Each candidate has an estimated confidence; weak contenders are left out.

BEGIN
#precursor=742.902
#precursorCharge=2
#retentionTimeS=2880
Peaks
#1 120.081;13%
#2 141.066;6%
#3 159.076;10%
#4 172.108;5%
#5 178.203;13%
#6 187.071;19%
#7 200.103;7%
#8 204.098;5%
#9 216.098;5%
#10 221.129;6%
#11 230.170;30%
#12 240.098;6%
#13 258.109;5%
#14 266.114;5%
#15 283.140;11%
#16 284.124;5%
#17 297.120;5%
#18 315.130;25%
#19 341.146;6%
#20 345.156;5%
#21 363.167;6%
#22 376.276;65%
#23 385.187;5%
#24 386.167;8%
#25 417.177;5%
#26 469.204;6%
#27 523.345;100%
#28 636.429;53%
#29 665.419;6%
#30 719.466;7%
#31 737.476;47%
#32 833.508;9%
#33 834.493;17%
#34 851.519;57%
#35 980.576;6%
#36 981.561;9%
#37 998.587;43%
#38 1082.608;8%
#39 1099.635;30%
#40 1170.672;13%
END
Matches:
#1 GEQATFNTLFK(tmt) [99%]
Modifications: a TMT 6/10/11-plex tag on K11 | Formula: C65[13C]4H106N15[15N]O20 | Monoisotopic mass: 1483.7874 Da | Matched intensity: 90% | Precursor neutral mass: 1483.789 Da | Stretches of unproven order: G1-E2
Peak identities:
- 120.081: imm(F)
- 159.076: a2
- 172.108: internal QA-CO
- 187.071: b2
- 200.103: internal QA
- 216.098: internal NT
- 230.170: whole tag
- 240.098: internal EQ-H2O
- 258.109: internal EQ
- 297.120: b3-H2O
- 315.130: b3
- 345.156: internal TFN-H2O
- 363.167: internal TFN
- 376.276: y1
- 386.167: b4
- 469.204: b5-H2O
- 523.345: y2
- 636.429: y3
- 719.466: y4-H2O
- 737.476: y4
- 833.508: y5-H2O
- 834.493: y5-NH3
- 851.519: y5
- 980.576: y6-H2O
- 981.561: y6-NH3
- 998.587: y6
- 1082.608: y7-NH3
- 1099.635: y7
- 1170.672: y8

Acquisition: This one is from Mus musculus. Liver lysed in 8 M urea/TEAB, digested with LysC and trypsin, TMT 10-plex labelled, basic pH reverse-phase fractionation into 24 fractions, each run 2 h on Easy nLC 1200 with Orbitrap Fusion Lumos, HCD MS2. The sample: run type: fraction series; material: liver; genotype: Hlcs floxed; time: 24 h fasted; tmt mix: eGFP-injected control and iCre-injected Hlcs liver knockout; fraction: 2. Proteolysis was carried out with trypsin. Spectra from Orbitrap Fusion Lumos, fragmentation method HCD.